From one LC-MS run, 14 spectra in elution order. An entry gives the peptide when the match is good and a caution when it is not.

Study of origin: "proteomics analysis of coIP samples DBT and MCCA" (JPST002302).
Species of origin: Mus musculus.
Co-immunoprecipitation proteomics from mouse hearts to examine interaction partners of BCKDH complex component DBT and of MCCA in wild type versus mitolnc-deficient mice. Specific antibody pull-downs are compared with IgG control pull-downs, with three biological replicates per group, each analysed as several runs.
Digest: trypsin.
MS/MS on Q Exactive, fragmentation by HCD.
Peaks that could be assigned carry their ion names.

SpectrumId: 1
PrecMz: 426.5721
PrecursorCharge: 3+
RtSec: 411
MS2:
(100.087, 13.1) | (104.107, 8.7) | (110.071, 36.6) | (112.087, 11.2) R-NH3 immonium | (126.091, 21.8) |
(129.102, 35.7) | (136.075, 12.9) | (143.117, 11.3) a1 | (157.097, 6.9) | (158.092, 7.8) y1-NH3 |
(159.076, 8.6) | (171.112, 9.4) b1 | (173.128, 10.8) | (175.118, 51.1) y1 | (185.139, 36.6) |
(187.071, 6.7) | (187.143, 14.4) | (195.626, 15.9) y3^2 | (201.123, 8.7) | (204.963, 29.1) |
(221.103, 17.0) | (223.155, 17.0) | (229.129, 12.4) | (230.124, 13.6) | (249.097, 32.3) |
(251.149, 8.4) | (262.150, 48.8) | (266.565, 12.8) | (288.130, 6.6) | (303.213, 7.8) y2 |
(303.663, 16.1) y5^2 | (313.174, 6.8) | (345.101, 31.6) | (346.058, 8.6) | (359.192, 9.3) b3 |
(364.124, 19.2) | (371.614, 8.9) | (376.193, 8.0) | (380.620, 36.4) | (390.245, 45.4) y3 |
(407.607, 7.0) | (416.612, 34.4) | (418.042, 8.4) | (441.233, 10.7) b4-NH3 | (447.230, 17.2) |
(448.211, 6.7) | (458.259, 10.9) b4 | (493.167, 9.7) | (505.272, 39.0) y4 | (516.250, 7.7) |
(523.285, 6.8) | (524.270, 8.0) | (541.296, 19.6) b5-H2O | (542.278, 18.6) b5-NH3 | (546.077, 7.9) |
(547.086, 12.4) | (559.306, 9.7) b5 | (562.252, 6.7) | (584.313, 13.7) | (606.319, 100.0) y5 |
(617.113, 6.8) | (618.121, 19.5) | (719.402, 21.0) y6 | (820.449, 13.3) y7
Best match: [Acetyl]-KSTVTITDSKR
Conf.: 0.65
Next best: something else (prob. 0.35)

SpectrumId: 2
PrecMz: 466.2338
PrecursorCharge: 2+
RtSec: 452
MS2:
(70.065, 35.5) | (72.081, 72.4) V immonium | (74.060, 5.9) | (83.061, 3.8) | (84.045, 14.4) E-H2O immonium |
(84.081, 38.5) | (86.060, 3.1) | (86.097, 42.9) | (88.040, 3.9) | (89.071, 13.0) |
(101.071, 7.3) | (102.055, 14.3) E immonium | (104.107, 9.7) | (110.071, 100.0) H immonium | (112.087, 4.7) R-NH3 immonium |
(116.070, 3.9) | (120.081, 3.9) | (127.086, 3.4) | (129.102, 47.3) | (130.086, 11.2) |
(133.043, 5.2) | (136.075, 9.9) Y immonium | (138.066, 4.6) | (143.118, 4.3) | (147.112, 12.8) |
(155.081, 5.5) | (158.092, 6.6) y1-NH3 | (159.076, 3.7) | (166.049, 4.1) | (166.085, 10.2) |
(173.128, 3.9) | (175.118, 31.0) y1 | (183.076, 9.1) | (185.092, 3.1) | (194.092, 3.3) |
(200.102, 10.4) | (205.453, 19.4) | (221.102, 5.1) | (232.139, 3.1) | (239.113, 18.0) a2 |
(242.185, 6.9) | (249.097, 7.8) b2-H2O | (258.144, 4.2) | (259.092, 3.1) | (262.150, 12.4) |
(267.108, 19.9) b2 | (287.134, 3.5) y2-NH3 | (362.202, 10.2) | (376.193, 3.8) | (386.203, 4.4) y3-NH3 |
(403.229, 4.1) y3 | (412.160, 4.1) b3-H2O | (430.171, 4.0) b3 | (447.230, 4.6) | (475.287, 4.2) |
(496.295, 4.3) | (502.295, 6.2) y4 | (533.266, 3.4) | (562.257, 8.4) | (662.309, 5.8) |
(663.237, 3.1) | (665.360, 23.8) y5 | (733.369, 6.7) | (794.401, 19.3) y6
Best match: HQ[Deamidated]YVVER
Conf.: 0.99
Error: -3.1 ppm
Explained intensity: 47%
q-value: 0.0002

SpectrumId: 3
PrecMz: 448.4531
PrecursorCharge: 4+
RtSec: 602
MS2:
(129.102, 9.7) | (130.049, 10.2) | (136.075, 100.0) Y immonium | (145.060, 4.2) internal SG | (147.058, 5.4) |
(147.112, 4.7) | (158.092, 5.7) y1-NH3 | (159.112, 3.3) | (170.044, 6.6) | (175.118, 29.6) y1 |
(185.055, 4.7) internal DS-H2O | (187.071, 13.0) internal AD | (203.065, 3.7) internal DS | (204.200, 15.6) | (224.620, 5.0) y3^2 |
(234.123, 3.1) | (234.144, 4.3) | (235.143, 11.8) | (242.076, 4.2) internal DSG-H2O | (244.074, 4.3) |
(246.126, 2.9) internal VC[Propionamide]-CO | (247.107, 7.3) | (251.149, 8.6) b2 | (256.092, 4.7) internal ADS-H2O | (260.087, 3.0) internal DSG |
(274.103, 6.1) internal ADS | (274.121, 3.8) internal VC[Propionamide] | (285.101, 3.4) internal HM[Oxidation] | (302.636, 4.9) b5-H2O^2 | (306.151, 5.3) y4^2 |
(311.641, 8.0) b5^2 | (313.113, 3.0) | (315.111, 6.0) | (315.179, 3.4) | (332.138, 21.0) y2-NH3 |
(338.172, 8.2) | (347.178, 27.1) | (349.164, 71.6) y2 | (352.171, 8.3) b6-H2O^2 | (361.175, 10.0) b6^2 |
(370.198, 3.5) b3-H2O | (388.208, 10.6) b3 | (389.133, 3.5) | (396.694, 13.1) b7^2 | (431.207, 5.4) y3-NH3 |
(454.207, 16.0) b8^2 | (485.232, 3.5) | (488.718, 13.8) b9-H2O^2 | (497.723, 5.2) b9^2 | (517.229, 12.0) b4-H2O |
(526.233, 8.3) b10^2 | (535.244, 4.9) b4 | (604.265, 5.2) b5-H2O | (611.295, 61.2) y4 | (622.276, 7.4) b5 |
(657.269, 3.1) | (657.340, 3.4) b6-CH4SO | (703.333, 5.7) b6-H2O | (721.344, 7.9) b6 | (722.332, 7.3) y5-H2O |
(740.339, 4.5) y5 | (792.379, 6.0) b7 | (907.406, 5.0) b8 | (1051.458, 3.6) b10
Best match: LHHM[Oxidation]SVADSGEYVC[Propionamide]R
Conf.: 0.90
Error: -2.4 ppm
Explained intensity: 79%
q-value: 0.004

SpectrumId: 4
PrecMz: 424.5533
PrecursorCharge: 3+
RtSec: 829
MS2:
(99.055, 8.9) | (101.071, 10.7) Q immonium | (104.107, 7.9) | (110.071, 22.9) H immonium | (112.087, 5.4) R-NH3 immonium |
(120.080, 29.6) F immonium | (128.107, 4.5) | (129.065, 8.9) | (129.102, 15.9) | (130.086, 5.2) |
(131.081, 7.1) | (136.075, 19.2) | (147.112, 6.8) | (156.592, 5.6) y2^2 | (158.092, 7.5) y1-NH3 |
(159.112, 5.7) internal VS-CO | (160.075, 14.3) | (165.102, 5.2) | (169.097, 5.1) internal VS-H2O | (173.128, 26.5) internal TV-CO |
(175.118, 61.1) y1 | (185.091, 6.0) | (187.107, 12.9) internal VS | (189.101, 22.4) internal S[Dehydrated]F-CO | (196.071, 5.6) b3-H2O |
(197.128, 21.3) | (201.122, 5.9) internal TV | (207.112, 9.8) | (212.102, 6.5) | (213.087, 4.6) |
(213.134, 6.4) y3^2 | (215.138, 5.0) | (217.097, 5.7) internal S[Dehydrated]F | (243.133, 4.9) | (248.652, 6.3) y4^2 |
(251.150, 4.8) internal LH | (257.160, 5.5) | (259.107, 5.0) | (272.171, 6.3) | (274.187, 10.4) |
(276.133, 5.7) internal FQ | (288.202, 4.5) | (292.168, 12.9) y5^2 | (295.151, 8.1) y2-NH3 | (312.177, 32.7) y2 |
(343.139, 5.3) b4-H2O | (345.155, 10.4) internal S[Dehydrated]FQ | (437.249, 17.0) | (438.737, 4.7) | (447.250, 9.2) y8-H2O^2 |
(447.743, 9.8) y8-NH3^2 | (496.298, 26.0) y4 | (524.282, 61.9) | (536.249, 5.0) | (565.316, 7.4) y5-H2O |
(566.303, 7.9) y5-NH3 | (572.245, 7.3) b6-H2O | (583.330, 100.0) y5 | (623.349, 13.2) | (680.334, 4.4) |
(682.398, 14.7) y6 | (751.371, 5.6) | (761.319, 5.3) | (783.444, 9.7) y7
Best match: GSS[Dehydrated]FQTVSALHR
Conf.: 0.45
Next best: GS[Dehydrated]SFQTVSALHR (prob. 0.45)
These differ only in where the modification sits.

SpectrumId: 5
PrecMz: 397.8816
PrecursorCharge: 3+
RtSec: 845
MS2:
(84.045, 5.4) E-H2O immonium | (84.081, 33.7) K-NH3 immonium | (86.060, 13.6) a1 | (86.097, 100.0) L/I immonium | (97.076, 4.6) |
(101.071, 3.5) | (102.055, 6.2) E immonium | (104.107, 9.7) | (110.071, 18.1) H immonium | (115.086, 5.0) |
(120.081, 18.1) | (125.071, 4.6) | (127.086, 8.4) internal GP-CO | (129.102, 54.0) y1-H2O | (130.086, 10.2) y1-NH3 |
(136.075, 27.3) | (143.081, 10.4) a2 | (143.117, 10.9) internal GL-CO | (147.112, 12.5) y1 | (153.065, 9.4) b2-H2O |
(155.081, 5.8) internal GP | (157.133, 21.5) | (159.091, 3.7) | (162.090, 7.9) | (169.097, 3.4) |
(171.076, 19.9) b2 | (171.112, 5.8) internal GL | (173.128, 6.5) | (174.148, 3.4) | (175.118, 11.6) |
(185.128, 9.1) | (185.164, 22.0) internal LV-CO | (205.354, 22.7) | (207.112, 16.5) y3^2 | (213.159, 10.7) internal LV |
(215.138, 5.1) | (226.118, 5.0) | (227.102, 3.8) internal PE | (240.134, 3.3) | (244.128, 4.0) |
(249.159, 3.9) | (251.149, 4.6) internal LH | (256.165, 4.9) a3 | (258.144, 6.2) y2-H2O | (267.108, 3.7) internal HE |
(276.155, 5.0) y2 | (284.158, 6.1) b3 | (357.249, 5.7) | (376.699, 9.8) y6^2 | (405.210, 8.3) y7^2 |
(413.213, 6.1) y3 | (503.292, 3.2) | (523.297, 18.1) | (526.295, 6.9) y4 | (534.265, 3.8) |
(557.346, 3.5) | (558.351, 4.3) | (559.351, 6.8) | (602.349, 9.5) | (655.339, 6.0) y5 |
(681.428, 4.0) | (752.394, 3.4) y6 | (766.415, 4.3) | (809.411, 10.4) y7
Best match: [Acetyl]-AGLVGPELHEK
Conf.: 0.80
Next best: something else (prob. 0.20)

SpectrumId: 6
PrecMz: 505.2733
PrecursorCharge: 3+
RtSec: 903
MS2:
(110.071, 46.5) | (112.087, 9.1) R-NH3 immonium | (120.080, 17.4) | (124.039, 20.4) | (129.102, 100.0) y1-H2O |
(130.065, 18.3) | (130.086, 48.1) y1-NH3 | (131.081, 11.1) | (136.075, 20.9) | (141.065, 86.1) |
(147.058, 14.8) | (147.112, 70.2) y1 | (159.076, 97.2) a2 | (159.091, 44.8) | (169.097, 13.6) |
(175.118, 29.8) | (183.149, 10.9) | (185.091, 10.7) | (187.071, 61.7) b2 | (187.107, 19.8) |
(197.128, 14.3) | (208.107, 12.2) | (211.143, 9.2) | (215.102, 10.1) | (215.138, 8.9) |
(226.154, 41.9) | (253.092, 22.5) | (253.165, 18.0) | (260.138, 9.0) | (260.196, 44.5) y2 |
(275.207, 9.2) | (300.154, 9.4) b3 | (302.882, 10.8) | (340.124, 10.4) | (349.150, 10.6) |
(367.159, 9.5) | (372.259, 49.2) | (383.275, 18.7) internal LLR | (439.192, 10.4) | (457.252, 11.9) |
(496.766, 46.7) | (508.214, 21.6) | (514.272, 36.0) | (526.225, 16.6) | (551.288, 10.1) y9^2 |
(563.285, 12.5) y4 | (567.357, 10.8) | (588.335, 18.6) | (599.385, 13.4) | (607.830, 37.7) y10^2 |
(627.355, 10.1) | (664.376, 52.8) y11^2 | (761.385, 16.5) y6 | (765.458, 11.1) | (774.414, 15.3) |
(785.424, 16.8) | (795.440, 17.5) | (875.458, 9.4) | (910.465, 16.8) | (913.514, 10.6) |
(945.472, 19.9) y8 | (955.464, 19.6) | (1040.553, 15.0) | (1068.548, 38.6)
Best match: GELLRPSPTC[Propionamide]EIK
Conf.: 0.75
Next best: something else (prob. 0.25)

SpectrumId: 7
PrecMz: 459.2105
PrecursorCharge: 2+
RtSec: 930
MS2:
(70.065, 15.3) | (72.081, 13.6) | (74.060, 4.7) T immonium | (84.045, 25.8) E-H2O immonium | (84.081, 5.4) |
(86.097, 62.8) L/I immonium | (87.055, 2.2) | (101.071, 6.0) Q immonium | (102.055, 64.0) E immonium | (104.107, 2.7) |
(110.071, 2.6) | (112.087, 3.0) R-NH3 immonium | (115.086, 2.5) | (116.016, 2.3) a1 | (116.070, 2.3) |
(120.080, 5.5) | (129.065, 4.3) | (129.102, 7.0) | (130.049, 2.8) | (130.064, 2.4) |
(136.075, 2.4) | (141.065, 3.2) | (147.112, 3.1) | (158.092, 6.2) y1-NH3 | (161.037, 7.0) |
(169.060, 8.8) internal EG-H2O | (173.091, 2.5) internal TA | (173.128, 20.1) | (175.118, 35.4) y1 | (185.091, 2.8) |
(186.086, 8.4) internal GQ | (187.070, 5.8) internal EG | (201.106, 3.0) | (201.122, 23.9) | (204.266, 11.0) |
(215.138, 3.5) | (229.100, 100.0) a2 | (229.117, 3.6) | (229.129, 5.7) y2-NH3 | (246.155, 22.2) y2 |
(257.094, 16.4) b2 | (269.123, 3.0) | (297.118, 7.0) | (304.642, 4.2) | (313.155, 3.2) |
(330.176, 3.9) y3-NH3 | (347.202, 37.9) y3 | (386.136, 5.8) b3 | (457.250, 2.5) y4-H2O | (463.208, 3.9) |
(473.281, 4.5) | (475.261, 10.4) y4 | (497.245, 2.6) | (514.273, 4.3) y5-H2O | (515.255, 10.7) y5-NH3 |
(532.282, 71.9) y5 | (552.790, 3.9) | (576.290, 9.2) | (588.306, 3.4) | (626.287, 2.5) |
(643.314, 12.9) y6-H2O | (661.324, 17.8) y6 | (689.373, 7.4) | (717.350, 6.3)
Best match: C[Pyro-carbamidomethyl]LEGQTAR
Conf.: 0.75
Next best: something else (prob. 0.25)

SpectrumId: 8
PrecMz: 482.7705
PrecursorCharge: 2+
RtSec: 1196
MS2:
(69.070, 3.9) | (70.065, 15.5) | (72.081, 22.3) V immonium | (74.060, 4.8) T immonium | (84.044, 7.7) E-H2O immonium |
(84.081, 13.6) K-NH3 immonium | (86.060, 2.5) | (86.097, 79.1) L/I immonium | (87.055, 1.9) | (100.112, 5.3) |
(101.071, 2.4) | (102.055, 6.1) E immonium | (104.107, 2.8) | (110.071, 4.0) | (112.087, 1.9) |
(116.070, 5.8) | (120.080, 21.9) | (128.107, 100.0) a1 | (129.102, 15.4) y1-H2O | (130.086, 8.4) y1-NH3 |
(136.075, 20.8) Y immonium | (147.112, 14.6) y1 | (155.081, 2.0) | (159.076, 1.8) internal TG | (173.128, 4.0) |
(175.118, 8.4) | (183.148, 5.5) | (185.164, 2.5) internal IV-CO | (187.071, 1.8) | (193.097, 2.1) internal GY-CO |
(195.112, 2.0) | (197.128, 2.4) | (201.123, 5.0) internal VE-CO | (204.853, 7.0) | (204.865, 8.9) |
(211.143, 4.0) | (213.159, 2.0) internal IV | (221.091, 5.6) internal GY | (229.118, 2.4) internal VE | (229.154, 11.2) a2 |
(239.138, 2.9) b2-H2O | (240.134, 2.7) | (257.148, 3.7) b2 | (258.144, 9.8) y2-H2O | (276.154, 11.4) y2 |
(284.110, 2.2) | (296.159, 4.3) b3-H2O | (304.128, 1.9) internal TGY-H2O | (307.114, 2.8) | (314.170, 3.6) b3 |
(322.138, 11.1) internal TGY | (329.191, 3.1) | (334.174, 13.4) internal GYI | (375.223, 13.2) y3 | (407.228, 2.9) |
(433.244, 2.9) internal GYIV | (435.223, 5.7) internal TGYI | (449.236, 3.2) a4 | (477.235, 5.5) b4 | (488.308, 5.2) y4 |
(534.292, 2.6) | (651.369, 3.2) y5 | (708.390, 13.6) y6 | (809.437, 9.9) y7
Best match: [Acetyl]-LTGYIVEK
Conf.: 0.30
Next best: [Acetyl]-ITGYLVEK (prob. 0.30); [Acetyl]-ITGYIVEK (prob. 0.30)
These differ only by I and L, which have the same mass.

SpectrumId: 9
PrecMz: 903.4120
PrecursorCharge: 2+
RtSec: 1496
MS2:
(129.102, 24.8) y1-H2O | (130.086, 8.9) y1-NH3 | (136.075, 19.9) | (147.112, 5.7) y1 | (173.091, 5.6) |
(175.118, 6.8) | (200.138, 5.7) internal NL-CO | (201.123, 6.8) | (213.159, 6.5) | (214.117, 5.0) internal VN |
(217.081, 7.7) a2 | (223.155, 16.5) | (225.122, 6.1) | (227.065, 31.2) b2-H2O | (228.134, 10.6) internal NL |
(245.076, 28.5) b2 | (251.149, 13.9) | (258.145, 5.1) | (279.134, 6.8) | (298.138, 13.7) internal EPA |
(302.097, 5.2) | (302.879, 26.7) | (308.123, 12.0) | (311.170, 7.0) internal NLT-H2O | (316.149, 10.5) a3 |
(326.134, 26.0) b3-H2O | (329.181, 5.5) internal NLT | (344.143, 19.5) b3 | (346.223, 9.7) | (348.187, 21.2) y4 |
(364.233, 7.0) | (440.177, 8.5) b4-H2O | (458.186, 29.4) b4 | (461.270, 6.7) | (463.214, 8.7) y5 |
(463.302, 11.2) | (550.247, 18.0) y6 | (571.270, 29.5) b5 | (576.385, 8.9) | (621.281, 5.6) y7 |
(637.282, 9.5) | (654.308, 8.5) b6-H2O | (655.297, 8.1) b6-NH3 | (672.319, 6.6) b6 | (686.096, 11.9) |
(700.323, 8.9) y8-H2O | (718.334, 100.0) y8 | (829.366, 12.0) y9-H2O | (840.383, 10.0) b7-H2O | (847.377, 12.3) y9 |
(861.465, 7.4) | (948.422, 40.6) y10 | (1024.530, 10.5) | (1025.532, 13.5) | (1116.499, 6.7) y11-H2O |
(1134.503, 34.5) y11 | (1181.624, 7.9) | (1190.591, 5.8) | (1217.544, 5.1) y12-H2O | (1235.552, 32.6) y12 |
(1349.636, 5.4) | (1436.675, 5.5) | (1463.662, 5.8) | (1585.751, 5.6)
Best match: [Acetyl]-DSVNLTWTEPASDGGSK
Conf.: 0.85
Next best: something else (prob. 0.15)
Error: -1.2 ppm
Explained intensity: 70%
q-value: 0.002

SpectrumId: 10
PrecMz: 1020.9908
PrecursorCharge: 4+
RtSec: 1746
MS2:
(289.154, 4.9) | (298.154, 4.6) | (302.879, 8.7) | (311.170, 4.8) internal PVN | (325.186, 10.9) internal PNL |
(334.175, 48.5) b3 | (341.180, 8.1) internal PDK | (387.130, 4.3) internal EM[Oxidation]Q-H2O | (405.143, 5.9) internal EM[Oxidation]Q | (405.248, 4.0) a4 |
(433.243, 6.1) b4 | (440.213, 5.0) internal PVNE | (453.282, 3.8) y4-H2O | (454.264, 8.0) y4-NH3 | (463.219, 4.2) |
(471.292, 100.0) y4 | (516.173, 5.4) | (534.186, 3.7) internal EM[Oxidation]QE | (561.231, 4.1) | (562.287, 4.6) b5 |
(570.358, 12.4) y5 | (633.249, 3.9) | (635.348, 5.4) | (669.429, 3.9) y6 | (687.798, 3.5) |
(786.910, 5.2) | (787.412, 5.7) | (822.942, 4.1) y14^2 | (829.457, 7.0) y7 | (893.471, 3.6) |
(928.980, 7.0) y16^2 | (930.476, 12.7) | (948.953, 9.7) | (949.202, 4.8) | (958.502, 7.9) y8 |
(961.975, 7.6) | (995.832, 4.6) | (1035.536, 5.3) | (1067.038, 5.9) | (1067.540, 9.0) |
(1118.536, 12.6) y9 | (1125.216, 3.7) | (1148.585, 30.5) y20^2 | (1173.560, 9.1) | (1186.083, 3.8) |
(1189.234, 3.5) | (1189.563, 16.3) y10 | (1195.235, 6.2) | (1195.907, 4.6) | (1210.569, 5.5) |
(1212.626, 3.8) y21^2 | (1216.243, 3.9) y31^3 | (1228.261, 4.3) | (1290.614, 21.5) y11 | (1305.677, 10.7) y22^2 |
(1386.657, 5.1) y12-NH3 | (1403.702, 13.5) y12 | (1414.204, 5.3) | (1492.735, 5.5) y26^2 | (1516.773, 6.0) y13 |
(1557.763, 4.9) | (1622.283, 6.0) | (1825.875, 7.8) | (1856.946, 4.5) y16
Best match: GYIVEM[Oxidation]QEEGTTDWKPVNEPDKLLTAC[Carbamidomethyl]EC[Carbamidomethyl]VVPNLK with an M+2 precursor
Conf.: 0.95
Explained intensity: 68%
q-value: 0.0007

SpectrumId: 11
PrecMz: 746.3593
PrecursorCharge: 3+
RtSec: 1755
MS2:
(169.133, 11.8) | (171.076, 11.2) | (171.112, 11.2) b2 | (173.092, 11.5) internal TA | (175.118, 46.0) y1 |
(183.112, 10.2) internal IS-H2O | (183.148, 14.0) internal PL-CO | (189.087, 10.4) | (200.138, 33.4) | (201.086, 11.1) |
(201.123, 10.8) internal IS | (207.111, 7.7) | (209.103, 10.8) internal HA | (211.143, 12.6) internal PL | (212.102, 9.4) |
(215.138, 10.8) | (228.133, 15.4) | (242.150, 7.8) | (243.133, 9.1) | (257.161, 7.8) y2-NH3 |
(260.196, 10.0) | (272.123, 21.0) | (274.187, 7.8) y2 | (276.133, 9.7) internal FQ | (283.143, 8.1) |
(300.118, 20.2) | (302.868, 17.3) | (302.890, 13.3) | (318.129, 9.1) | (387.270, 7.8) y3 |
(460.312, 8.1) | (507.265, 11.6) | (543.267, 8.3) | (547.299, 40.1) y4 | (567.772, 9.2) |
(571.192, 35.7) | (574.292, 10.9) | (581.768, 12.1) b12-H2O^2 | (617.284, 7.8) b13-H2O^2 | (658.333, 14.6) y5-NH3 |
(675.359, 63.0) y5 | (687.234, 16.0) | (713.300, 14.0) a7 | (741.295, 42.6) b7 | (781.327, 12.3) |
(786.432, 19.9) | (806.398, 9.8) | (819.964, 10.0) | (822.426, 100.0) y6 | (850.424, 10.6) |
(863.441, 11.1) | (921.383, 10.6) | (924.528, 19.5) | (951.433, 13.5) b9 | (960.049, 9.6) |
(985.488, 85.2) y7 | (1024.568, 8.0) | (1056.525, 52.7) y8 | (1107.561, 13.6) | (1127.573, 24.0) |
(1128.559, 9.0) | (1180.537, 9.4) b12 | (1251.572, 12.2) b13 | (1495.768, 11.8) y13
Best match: GISDC[Carbamidomethyl]HAPLGTAAYFQC[Carbamidomethyl]LVR with an M+1 precursor
Conf.: 0.99
Explained intensity: 56%
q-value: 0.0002

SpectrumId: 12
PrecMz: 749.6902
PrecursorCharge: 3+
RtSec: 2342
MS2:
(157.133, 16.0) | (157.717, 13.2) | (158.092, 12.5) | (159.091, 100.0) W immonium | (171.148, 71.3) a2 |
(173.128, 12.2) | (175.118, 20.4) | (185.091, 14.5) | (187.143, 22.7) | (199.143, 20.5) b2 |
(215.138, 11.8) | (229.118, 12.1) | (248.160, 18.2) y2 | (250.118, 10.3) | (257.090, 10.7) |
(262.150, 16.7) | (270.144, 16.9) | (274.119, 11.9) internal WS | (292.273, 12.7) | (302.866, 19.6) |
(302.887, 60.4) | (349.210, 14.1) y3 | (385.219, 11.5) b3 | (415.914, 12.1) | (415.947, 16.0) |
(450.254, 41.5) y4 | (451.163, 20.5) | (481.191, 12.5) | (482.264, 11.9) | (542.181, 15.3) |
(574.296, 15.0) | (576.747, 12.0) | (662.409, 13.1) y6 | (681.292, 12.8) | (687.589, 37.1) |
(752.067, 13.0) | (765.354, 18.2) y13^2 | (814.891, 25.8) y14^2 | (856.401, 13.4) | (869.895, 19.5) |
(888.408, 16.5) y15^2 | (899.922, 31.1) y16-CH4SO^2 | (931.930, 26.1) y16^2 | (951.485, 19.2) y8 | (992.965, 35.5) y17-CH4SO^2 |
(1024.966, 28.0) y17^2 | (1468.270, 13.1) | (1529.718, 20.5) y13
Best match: VVWSM[Oxidation]VAENLEEC[Carbamidomethyl]IVTTTK, carrying a sodium ion in place of a proton (+21.982 Da) at an undetermined site
Conf.: 0.90

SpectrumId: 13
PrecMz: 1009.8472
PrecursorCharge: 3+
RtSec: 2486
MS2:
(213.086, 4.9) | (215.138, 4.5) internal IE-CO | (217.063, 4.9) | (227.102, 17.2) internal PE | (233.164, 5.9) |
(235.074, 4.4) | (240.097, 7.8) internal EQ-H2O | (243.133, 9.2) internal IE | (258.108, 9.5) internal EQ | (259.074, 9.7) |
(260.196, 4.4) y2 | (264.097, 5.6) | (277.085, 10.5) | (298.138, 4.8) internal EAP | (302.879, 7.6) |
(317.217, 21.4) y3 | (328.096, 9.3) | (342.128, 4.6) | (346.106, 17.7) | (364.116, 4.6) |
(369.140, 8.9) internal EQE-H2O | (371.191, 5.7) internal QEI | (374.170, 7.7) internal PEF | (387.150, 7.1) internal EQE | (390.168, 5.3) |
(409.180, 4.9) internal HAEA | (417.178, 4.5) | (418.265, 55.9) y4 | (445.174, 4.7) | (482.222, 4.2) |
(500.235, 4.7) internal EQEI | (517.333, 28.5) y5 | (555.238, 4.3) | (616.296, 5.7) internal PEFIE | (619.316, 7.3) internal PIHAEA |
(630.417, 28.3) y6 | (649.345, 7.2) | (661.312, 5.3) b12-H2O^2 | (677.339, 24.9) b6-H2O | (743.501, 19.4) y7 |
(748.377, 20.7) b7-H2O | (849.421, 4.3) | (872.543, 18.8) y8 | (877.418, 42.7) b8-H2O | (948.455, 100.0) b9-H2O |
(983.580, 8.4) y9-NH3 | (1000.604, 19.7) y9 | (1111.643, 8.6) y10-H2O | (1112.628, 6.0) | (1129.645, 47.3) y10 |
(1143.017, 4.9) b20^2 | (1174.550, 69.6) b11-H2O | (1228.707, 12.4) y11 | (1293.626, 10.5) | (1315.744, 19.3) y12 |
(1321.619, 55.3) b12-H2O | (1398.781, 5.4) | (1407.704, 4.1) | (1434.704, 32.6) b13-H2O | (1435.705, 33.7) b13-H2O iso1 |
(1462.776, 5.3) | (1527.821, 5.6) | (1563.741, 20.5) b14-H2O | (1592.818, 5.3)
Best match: Q[Deamidated]FAPIHAEAPEFIEMSVEQEILVTGIK
Conf.: 0.85
Next best: something else (prob. 0.15)
Error: -3.7 ppm
Explained intensity: 83%
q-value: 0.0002

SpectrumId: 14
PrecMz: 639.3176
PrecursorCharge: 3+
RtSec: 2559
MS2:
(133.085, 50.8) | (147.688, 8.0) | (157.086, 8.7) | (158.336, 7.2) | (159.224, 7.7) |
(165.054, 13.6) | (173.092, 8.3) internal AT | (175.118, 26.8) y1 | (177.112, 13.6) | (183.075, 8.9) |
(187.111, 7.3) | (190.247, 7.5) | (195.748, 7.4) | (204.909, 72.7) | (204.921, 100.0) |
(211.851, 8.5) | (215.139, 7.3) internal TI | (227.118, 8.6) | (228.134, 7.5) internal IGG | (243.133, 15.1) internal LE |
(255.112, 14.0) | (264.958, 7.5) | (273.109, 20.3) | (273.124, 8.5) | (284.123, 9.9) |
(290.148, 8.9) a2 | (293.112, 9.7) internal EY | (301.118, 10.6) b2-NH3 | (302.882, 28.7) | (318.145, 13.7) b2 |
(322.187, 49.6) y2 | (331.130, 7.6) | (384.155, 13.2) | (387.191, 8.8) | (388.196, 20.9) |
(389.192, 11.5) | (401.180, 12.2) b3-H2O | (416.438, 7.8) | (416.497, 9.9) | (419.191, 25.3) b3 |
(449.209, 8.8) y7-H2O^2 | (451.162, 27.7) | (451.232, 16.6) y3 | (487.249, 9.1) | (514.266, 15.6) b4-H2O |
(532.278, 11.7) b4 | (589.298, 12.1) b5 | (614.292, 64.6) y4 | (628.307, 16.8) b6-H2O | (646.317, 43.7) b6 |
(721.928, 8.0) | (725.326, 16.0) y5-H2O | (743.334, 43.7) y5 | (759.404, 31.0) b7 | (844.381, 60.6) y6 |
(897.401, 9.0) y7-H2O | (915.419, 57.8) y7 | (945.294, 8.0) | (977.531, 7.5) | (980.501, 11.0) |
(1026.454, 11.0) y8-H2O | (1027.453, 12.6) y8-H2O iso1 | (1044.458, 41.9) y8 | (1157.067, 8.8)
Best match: [Acetyl]-QFTIGGLLEATEYEFR
Conf.: 0.90
Error: -2.8 ppm
Explained intensity: 54%
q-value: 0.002